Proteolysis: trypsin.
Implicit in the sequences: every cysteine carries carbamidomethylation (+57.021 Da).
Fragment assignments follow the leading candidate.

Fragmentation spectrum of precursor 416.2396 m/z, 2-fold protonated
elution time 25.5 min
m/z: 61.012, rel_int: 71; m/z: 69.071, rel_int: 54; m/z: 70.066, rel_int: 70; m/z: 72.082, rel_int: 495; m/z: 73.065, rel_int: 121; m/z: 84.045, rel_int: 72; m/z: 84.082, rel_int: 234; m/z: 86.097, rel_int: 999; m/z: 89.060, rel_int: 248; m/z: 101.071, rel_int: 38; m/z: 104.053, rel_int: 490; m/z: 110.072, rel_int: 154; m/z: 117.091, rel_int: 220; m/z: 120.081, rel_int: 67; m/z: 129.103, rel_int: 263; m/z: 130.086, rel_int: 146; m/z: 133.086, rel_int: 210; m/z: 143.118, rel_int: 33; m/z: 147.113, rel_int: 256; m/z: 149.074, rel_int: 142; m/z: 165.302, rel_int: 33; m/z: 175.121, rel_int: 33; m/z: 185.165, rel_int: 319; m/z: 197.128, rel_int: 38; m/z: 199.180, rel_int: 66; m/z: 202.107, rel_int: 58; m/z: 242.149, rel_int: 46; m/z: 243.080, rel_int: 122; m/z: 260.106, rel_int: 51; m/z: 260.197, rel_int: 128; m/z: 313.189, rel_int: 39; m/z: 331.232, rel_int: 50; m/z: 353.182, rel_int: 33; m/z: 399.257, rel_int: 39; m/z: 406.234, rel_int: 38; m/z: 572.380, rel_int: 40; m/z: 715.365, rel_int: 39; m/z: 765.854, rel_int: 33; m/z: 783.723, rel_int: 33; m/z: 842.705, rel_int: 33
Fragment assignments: 84.045 [imm. Q-NH3]; 84.082 [imm. K-NH3]; 86.097 [imm. L/I]; 101.071 [imm. Q]; 104.053 [imm. M]; 129.103 [y_1-H2O]; 130.086 [y_1-NH3]; 147.113 [y_1]; 242.149 [QL internal]; 243.080 [b_2-NH3]; 260.106 [b_2]; 260.197 [y_2]; 313.189 [QLA internal]; 331.232 [y_3]; 572.380 [y_5]
Proposed sequence: MQQLALK (prob. 90%)
Error: -4.5 ppm
Intensity explained: 53%
Bonds covered: 4 of 6
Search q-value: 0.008
Species: Helicobacter pylori